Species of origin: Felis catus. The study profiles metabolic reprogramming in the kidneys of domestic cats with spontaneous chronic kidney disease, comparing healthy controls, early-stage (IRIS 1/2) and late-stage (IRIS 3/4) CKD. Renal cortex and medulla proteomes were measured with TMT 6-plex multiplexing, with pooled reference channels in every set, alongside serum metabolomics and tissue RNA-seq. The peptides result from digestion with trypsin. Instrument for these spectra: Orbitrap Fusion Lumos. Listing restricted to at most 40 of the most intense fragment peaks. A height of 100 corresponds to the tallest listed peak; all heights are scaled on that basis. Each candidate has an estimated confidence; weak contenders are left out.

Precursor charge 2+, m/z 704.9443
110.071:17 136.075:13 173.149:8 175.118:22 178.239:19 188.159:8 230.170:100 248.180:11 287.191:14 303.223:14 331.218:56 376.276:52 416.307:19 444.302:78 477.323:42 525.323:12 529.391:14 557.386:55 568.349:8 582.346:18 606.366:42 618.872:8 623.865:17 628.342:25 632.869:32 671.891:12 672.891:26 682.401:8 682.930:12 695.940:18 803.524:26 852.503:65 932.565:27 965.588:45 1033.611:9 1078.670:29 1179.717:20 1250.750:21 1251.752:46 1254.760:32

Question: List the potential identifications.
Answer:
1. (tmt)-TIIFVETK(tmt), 0.99

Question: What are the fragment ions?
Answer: 230.170 (tag ion) | 303.223 (a1) | 331.218 (b1) | 376.276 (y1) | 416.307 (a2) | 444.302 (b2) | 477.323 (y2) | 529.391 (a3) | 557.386 (b3) | 606.366 (y3) | 695.940 (parent-18^2) | 803.524 (b5) | 852.503 (y5) | 932.565 (b6) | 965.588 (y6) | 1033.611 (b7) | 1078.670 (y7)

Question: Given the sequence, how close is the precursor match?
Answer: Error -0.2 ppm vs. calculated m/z 704.9444.

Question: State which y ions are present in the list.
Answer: y1, y2, y3, y5, y6 and y7.

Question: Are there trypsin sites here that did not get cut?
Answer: No missed cleavages.

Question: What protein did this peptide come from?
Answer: RNA helicase (DDX17, A0ABI7YED6), residues 421 to 428.